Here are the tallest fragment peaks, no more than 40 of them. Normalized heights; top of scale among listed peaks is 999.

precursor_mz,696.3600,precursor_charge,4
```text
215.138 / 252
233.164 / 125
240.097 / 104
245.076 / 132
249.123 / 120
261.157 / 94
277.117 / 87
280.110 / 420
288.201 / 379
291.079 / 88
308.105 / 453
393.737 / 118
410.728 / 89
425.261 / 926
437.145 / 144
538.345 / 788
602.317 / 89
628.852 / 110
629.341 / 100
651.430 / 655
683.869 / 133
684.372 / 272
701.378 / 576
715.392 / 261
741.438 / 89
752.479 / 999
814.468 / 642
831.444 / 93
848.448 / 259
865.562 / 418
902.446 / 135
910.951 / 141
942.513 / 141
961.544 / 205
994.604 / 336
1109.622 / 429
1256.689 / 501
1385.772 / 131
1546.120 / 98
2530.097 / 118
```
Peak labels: y2 288.201; y3 425.261; y4 538.345; y5 651.430; y6 752.479; y7 865.562; y8 994.604; y9 1109.622; y10 1256.689; y10++ 628.852; y14++ 910.951; b5 602.317; b6 701.378; b7 814.468; b8 961.544; y11-H2O++ 683.869; y11-NH3++ 684.372; y14-NH3++ 902.446; internal LT 215.138; internal LF-CO 233.164; internal DE 245.076; internal FE-CO 249.123; internal LF 261.157; internal FE 277.117; internal FC(+57.02)-CO 280.110; internal FC(+57.02) 308.105; internal C(+57.02)FE 437.145
Suggested sequence: KKDTEVLFC(+57.02)FEQFDELTLLHLR via the M+1 peak [85%]
Calculated mass: 2780.4207 Da | Matched intensity: 85% | Backbone bonds with an ion: 13 of 21 | Organism: Homo sapiens | Neutral mass: 2781.411 Da (M+1 peak) | Order not fixed by the main ion series: K1-E5, C9-Q12, L21-R22

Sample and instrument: The biological material was derived from Homo sapiens. The sample: material: cultured cells; fraction: HILIC fraction 10. Cleavage enzyme: trypsin. Frag. method: HCD.